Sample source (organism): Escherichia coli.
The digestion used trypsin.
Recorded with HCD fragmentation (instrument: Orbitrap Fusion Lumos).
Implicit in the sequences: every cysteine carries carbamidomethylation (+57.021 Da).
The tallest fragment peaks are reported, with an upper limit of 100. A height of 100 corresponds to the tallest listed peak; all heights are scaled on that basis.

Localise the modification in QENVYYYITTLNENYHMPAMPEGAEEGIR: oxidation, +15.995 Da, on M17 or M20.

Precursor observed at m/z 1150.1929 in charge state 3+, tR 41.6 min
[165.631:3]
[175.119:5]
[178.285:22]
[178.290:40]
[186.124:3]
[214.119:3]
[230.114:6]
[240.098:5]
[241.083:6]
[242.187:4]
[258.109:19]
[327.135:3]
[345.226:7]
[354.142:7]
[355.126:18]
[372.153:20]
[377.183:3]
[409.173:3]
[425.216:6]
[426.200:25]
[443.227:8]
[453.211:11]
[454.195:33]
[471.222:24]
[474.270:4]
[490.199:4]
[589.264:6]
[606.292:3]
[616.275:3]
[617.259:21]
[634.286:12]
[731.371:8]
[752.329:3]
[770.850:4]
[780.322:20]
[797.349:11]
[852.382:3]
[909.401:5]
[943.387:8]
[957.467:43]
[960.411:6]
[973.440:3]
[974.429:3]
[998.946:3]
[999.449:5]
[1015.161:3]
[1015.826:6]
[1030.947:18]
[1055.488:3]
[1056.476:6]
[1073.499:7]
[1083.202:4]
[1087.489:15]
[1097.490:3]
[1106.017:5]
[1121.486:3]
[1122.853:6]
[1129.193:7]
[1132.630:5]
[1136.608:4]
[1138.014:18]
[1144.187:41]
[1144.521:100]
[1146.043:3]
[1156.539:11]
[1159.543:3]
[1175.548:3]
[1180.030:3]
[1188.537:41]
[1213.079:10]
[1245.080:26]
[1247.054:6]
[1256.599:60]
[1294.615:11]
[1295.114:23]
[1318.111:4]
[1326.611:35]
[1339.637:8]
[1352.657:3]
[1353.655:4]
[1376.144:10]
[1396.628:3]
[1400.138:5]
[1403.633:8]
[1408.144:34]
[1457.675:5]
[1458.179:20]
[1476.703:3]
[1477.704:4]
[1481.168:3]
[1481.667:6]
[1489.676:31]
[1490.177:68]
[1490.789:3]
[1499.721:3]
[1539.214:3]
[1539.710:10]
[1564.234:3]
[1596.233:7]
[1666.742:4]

Supporting ion data: y11 at 1159.543 and y12 at 1256.599. Fit: M17, not M20. The modification sits at M17, so the peptide is QENVYYYITTLNENYHM[Oxidation]PAMPEGAEEGIR.

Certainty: 99%
Annotation:
mz,ion
175.119,y1
186.124,int NV-CO
214.119,int NV
230.114,a2
240.098,b2-H2O
241.083,b2-NH3
258.109,b2
327.135,int YY
345.226,y3
354.142,b3-H2O
355.126,b3-NH3
372.153,b3
377.183,int NVY
443.227,a4
453.211,b4-H2O
454.195,b4-NH3
471.222,b4
474.270,y4
490.199,int YYY
589.264,int VYYY
606.292,a5
616.275,b5-H2O
617.259,b5-NH3
634.286,b5
731.371,y7
770.850,y14++
780.322,b6-NH3
797.349,b6
852.382,y15++
909.401,y16++
943.387,b7-NH3
957.467,y9
960.411,b7
998.946,y18-CH4SO++
999.449,y18-CH4SO++ 13C
1030.947,y18++
1055.488,b8-H2O
1056.476,b8-NH3
1073.499,b8
1087.489,y19++
1106.017,y20-CH4SO++
1138.014,y20++
1144.187,p-H2O+++
1144.521,p-NH3+++
1156.539,b9-H2O
1159.543,y11
1180.030,y21-NH3++
1188.537,y21++
1213.079,y22-CH4SO++
1245.080,y22++
1256.599,y12
1294.615,y23-CH4SO++
1295.114,y23-CH4SO++ 13C
1326.611,y23++
1339.637,y13-CH4SO
1376.144,y24-CH4SO++
1403.633,y13
1408.144,y24++
1457.675,y25-CH4SO++
1476.703,y14-CH4SO
1477.704,y14-CH4SO 13C
1481.168,y25-NH3++
1481.667,y25-NH3++ 13C
1489.676,y25++
1490.177,y25++ 13C
1539.214,y26++
1539.710,y26++ 13C
1564.234,y27-CH4SO++
1596.233,y27++